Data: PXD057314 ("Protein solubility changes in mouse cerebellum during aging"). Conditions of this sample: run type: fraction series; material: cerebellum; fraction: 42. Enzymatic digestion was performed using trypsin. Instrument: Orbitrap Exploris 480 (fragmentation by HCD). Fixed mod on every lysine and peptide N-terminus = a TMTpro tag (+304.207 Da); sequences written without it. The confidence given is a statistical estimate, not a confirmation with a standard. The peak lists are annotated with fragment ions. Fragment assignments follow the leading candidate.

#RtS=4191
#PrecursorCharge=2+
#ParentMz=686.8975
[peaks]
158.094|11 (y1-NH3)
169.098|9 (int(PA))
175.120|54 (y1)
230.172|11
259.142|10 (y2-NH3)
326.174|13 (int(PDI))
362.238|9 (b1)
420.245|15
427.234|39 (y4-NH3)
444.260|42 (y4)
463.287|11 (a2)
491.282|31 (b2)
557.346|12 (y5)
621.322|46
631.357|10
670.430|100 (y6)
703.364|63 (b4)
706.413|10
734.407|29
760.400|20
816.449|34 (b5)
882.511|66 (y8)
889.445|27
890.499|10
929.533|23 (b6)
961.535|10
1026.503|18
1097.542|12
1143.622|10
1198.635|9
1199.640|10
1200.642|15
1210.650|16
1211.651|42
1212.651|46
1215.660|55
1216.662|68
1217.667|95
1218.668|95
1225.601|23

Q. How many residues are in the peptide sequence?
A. 10 residues long.

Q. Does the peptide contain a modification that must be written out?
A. No, nothing to report.

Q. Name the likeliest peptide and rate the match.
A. GEPDIIPATR
Match probability: 99%
Runners-up: -

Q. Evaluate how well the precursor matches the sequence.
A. Calculated m/z: 686.8914; error: +8.9 ppm.

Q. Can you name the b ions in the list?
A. b1, b2, b4, b5 and b6.

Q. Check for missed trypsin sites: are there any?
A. No missed sites.

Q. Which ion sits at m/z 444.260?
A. You are looking at y4 at m/z 444.260, which corresponds to the last 4 residues (PATR), charge 1+.